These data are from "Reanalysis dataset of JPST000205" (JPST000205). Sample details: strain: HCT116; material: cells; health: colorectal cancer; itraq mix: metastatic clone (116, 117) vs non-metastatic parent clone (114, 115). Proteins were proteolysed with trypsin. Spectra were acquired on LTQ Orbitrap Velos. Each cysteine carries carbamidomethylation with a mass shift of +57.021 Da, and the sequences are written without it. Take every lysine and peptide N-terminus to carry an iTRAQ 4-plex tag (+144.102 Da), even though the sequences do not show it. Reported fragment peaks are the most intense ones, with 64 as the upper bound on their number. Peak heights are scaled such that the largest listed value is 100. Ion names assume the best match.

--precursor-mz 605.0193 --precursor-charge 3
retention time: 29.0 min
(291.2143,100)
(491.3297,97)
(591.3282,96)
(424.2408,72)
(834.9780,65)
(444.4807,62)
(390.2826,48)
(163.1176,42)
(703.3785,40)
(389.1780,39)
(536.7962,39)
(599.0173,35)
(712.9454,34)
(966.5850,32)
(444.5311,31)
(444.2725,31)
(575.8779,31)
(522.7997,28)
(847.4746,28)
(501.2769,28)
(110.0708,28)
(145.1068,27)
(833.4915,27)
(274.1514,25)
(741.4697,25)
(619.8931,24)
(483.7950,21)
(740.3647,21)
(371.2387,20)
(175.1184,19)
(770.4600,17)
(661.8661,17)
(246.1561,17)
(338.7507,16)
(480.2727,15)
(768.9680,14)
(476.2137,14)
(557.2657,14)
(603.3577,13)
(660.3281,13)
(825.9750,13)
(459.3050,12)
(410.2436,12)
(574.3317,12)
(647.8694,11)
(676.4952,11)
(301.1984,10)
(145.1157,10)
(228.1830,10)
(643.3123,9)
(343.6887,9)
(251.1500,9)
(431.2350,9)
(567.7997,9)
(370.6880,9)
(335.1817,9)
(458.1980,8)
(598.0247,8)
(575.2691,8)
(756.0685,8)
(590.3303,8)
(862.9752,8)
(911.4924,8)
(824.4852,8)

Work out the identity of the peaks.
291.2143 y1 +K, 390.2826 y2 +V, 491.3297 y3 +T, 741.4697 y5 +HL, 371.2387 y5^2+, 966.5850 y8 +PGA, 483.7950 y8^2+, 619.8931 y9^2+ +K, 712.9454 y11^2+ +SV, 770.4600 y12^2+ +D, 274.1514 b1 +E, 389.1780 b2 +D, 476.2137 b3 +S, 847.4746 b5 +VK, 424.2408 b5^2+, 501.2769 b7^2+ +PG, 536.7962 b8^2+ +A, 661.8661 b10^2+ +HL, 458.1980 b3-H2O, 557.2657 b4-H2O, 246.1561 a1, 599.0173 parent-H2O^3+, 251.1500 internal HL, 459.3050 internal SVK, 574.3317 internal DSVK, 110.0708 Imm-H, 145.1068 intact tag

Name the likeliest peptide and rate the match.
1. EDSVKPGAHLTVK	99%